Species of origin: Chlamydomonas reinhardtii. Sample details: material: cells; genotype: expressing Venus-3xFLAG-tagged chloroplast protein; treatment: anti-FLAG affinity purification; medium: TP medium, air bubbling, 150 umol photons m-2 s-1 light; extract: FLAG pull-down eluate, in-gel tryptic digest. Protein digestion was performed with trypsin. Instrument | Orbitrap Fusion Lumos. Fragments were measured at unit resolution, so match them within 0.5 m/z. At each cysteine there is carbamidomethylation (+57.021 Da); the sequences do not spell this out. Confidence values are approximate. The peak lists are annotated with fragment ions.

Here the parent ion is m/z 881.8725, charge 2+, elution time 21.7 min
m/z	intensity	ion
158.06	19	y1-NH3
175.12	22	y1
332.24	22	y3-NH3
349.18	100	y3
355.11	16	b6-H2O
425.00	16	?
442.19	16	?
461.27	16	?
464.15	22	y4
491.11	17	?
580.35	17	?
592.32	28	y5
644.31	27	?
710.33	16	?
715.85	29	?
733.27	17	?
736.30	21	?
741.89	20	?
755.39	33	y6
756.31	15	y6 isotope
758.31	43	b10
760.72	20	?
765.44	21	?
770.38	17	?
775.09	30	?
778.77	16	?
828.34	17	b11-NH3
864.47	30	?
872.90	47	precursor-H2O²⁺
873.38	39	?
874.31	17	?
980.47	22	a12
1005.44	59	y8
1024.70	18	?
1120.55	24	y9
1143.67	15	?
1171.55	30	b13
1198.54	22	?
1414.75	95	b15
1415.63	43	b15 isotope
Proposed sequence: SGGGGGGGRDSYYQDSSR
Estimated confidence: 0.90
Modified residues: none | Formula: C69H103N25O30 | Calculated monoisotopic mass: 1761.7303 Da | Backbone bonds with an ion: 7 of 17 | Taxon: Chlamydomonas reinhardtii | Neutral mass: 1761.730 Da